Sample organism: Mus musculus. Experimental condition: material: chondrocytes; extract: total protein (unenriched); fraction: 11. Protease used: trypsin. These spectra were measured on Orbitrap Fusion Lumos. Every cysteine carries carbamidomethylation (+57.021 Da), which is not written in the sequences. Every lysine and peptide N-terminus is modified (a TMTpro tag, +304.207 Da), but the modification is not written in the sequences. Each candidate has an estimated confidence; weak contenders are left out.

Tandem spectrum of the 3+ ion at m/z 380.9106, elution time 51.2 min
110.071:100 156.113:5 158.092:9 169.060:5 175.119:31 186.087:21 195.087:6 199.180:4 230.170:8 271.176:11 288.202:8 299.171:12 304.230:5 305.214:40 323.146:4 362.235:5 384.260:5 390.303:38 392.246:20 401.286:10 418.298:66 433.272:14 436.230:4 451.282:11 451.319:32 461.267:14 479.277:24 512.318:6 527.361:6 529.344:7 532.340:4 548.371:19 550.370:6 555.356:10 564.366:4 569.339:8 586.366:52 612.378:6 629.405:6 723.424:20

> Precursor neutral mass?
Neutral mass: 1139.710 Da; formula: (m/z − 1.00728) × 3.

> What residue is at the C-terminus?
Arginine, i.e. R.

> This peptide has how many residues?
7 residues.

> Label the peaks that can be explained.
110.071 [imm H]; 418.298 [b_1]; 586.366 [y_5]; 305.214 [cleaved tag]; 390.303 [a_1]; 175.119 [y_1]; 186.087 [GQ internal]; 723.424 [y_6]; 299.171 [GQL internal]; 271.176 [y_2-NH3]; 401.286 [y_3]; 555.356 [b_2]; 158.092 [y_1-NH3]; 569.339 [y_5-NH3]; 288.202 [y_2]; 529.344 [y_4]; 527.361 [a_2]; 512.318 [y_4-NH3]; 612.378 [b_3]; 195.087 [HG internal]; 384.260 [y_3-NH3]; 323.146 [HGQ internal]; 436.230 [HGQL internal]

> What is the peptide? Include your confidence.
LHGQLLR (near certain, 99%)

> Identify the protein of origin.
Golgi integral membrane protein 4 (Golim4, Q8BXA1), residues 402 to 408.

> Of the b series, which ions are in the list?
b1, b2 and b3.